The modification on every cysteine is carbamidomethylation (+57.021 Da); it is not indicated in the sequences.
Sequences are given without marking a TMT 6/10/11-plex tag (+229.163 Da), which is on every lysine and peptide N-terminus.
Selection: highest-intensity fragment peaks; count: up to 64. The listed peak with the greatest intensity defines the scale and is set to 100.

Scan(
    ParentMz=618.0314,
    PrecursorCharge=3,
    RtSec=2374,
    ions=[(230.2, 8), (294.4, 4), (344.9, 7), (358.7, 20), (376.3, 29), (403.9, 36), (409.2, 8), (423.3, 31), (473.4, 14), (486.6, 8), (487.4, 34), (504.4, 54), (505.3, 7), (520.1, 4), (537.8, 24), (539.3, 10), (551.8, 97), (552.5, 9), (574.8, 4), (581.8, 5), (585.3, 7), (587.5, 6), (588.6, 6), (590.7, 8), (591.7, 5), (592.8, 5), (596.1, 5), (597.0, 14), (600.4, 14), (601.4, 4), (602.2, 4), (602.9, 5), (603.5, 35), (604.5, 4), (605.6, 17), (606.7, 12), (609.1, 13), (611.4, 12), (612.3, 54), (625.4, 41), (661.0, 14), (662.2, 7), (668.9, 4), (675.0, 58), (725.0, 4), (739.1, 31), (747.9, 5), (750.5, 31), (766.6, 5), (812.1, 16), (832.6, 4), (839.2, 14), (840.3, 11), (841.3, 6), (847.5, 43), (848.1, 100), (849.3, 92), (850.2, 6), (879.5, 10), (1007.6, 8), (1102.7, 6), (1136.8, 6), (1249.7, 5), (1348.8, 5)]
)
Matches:
* KEEQEFVQK (99%)
PTMs: only the fixed ones
Calculated mass: 1851.0710 Da
Bond coverage: 8 of 8
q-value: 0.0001
Taxon: Homo sapiens
Observed mass: 1851.072 Da
Order not shown by the fragments: none
Labelled peaks:
b5++ 551.8
b7++ 675.0
y2 504.4
parent-H2O+++ 612.3
b6++ 625.4
y3 603.5
b4++ 487.4
b3++ 423.3
b8++ 739.1
y4 750.5
y1 376.3
b2++ 358.7
y5 879.5
y6 1007.6
y2 13C 505.3
y7 1136.8
b1 587.5
b5 1102.7
b7 1348.8
b6 1249.7
b1++ 294.4
y3 13C 604.5

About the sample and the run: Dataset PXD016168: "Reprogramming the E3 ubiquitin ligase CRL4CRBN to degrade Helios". The sample was taken from Homo sapiens. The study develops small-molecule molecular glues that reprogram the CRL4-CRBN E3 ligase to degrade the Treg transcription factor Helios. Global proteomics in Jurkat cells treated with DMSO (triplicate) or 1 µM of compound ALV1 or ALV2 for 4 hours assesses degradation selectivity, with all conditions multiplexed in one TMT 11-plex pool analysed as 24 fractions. Conditions of this sample: run type: fraction series; strain: Jurkat; material: cells; health: T-cell acute lymphoblastic leukemia cell line; time: 4 hours; tmt channels: vehicle (DMSO) x3, ALV1 1 µM, ALV2 1 µM; fraction: 11. Digestion protease: trypsin. The measurements used Orbitrap Fusion Lumos as the mass spectrometer and CID for fragmentation. Fragments were measured at unit resolution, so match them within 0.5 m/z.